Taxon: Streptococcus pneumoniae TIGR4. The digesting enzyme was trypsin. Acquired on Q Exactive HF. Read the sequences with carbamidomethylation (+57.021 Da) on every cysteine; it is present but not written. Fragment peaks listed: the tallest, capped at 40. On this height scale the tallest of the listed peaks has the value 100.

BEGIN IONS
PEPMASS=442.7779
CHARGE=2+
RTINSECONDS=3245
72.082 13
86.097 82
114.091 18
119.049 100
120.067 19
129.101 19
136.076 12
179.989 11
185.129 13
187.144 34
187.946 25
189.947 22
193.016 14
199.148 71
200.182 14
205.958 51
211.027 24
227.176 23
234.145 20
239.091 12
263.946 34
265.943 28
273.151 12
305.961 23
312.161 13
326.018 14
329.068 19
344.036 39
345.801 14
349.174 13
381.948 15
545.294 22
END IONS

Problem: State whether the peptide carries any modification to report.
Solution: Nope.

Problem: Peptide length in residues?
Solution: The peptide is 8 residues long.

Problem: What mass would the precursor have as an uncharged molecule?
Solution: By the relation M = (m/z − 1.00728) × 2, M is 883.541 Da.

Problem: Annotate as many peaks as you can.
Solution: y2 at 234.145, y3 at 349.174, y5 at 545.294, y5 2+ at 273.151, b2 at 227.176, y1-H2O at 129.101, immonium V at 72.082, immonium L/I at 86.097

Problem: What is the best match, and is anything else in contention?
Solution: LILPVDSK - 0.98